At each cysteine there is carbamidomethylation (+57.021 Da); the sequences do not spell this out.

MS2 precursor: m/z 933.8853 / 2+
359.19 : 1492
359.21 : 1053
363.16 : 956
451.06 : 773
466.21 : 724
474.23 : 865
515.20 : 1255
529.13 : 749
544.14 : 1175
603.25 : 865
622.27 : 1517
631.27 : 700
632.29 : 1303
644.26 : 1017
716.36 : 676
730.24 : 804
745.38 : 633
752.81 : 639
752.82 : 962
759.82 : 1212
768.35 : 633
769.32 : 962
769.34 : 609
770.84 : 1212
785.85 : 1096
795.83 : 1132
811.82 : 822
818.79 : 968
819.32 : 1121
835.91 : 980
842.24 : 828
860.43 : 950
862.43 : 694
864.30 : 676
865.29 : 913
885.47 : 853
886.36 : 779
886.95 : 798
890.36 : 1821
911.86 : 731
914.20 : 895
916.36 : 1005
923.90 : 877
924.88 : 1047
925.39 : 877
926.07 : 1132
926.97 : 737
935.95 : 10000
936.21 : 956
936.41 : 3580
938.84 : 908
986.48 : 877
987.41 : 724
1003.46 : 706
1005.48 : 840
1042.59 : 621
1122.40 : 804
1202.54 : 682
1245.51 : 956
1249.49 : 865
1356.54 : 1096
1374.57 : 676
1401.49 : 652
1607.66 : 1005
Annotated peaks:
359.19,y3
474.23,y4
632.29,y6
745.38,y7
1245.51,y10
1607.66,y13
622.27,b5
865.29,b6
1122.40,b8
1356.54,y11-17
759.82,y12-18^2+
795.83,y13-17^2+
924.88,parent-18^2+
925.39,parent-17^2+
Sequences that fit:
1. MQAYQY[+79.9663]EQISADPDK | 99%
Modified residues: phosphorylation on Y6 | Formula: C77H116N19O31PS | Calculated monoisotopic mass: 1865.7543 Da | Error: +0.9 ppm | Matched intensity: 21% | Measured neutral mass: 1865.756 Da | Order taken from the database: M1-Q2, A3-Q5, E7-Q8, S10-A11, P13-K15

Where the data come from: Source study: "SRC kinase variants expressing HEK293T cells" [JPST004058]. The sample originates from Homo sapiens. Sample conditions: strain: HEK293T; material: cell lysate; extract: TiO2 phosphopeptide enrichment. The digest was prepared with trypsin.